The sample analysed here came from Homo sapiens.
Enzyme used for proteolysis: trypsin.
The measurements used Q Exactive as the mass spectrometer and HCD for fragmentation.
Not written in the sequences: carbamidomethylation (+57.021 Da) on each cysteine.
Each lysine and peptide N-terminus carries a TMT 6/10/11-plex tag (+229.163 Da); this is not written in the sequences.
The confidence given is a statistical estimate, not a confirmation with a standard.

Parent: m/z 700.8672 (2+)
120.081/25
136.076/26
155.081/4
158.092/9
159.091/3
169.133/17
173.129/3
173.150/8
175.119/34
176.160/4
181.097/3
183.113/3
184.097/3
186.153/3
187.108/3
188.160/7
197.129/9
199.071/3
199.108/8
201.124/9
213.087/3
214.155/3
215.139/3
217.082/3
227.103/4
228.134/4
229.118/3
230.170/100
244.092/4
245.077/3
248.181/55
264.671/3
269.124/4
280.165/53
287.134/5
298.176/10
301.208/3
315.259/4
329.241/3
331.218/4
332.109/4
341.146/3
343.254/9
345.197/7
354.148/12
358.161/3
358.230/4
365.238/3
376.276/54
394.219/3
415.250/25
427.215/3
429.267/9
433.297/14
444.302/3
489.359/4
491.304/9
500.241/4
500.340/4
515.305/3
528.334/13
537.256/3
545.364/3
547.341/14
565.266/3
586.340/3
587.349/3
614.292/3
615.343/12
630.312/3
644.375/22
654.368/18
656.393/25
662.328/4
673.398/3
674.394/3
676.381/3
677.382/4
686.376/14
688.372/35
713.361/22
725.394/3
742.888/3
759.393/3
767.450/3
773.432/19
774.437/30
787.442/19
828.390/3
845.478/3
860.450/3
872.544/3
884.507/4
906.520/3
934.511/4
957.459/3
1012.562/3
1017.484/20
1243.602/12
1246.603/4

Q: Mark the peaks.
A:
  175.119 y1 +R
  614.292 y4 +FYE
  713.361 y5 +V
  828.390 y6 +D
  331.218 b1 +T
  444.302 b2 +L
  688.372 b4 +ED
  787.442 b5 +V
  934.511 b6 +F
  158.092 y1-17
  287.134 y2-17
  906.520 a6
  120.081 imm F
  136.076 imm Y
  230.170 tag ion

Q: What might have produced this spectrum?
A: {"TLEDVFYER": 0.99}